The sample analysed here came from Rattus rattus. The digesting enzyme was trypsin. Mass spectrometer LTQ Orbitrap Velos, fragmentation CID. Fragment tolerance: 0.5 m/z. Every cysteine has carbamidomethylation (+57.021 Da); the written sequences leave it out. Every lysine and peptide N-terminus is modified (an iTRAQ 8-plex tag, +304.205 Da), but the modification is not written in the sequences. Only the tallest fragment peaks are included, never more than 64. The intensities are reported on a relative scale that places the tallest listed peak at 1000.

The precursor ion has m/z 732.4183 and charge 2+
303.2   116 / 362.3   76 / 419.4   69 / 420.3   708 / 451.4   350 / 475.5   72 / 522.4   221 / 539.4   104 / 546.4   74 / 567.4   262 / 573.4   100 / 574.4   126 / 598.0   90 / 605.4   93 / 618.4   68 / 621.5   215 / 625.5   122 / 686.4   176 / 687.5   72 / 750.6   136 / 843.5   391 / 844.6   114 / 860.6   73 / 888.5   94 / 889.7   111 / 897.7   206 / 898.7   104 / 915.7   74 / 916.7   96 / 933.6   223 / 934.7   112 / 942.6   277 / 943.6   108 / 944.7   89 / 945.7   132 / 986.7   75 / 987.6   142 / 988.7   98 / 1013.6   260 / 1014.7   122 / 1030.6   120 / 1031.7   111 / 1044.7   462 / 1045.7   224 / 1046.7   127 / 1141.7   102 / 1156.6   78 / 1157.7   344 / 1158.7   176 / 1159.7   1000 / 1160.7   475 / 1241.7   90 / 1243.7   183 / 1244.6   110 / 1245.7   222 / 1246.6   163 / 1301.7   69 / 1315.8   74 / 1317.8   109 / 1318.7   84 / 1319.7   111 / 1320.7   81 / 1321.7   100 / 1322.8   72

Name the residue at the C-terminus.
Lysine, written K.

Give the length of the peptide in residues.
It contains 7 residues.

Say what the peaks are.
451.4 (y1 +K) | 522.4 (y2 +A) | 621.5 (y3 +V) | 750.6 (y4 +E) | 897.7 (y5 +F) | 1044.7 (y6 +F) | 420.3 (b1 +D) | 567.4 (b2 +F) | 843.5 (b4 +FE) | 942.6 (b5 +V) | 1013.6 (b6 +A) | 539.4 (a2) | 686.4 (a3) | 844.6 (b4 isotope) | 898.7 (y5 isotope) | 943.6 (b5 isotope) | 1014.7 (b6 isotope) | 1045.7 (y6 isotope)

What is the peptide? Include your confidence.
DFFEVAK (0.99)

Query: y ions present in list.
y1, y2, y3, y4, y5 and y6.

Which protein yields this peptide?
Exocyst complex component 1 (Exoc1, A0A8I5ZLJ5, Rattus norvegicus), residues 449 to 455 (shared; other genes: 1).